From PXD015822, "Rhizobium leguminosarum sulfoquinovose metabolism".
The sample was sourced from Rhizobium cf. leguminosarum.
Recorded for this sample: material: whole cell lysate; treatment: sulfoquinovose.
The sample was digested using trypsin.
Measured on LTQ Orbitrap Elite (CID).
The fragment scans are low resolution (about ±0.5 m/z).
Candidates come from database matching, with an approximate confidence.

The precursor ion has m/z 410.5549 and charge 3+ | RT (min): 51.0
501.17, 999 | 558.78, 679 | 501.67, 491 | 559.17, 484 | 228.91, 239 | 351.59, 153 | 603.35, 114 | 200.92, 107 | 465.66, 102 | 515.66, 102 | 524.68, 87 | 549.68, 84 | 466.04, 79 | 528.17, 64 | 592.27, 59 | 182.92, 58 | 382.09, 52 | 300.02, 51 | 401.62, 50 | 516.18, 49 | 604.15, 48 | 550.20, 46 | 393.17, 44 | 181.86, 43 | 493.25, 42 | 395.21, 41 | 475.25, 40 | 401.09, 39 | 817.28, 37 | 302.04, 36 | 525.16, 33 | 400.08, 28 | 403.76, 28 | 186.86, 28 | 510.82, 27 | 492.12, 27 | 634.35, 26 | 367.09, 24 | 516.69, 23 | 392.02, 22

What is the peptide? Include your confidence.
LDALDVTFHAK
Probability: 99%

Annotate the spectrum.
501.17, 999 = y9²⁺ | 558.78, 679 = y10²⁺ | 501.67, 491 = ? | 559.17, 484 = ? | 228.91, 239 = b2 | 351.59, 153 = y6²⁺ | 603.35, 114 = y5 | 200.92, 107 = a2 or y2-NH3 | 465.66, 102 = y8²⁺ | 515.66, 102 = ? | 524.68, 87 = ? | 549.68, 84 = y10-H2O²⁺ | 466.04, 79 = ? | 528.17, 64 = b5 | 592.27, 59 = ? | 182.92, 58 = ? | 382.09, 52 = ? | 300.02, 51 = b3 | 401.62, 50 = ? | 516.18, 49 = ? | 604.15, 48 = y5+i | 550.20, 46 = ? | 393.17, 44 = ? | 181.86, 43 = ? | 493.25, 42 = ? | 395.21, 41 = b4-H2O | 475.25, 40 = ? | 401.09, 39 = ? | 817.28, 37 = y7 | 302.04, 36 = y5²⁺ | 525.16, 33 = ? | 400.08, 28 = ? | 403.76, 28 = ? | 186.86, 28 = ? | 510.82, 27 = ? | 492.12, 27 = ? | 634.35, 26 = ? | 367.09, 24 = ? | 516.69, 23 = ? | 392.02, 22 = ?

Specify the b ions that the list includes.
b2, b3 and b5.

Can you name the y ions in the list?
y5, y6, y7, y8, y9 and y10.

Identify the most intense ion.
Ion: y9²⁺. m/z: 501.17. Corresponds to the last 9 residues (ALDVTFHAK), charge 2+.